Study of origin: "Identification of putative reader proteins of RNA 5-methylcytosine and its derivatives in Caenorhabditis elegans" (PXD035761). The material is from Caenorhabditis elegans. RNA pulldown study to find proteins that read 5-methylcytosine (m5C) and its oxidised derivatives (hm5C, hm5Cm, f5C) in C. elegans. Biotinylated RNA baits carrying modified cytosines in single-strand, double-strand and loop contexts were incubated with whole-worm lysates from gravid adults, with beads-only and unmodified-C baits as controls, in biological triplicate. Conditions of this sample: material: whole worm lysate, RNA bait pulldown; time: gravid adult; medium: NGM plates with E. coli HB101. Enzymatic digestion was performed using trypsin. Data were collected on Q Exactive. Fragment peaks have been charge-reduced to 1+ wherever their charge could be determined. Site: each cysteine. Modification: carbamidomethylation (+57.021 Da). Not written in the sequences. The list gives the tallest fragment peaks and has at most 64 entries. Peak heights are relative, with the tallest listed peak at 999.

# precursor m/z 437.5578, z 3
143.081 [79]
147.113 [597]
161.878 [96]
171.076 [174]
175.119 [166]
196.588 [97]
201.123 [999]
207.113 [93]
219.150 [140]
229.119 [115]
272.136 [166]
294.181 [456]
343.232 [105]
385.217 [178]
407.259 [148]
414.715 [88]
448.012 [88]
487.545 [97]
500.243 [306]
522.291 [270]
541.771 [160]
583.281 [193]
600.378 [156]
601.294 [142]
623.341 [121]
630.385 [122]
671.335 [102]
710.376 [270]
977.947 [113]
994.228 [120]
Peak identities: [(147.113, "y1"), (201.123, "a2"), (229.119, "b2"), (272.136, "internal-RN[+0.9840]"), (294.181, "y2"), (385.217, "b3"), (407.259, "y3"), (500.243, "b4"), (522.291, "y4"), (541.771, "y9²⁺"), (583.281, "b5-H2O"), (601.294, "b5"), (623.341, "y5"), (710.376, "y6")]
Suggested sequence: DLRN[+0.9840]TSTDLFK
Reliability: good
Formula: C56H91N15O21 | Theoretical neutral mass: 1309.6514 Da | Backbone bonds with an ion: 9 of 10 | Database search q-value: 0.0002 | Protein match: Myosin-4 (unc-54, P02566) | Location: 1482-1492 | Taxon: Caenorhabditis elegans | Measured neutral mass: 1309.652 Da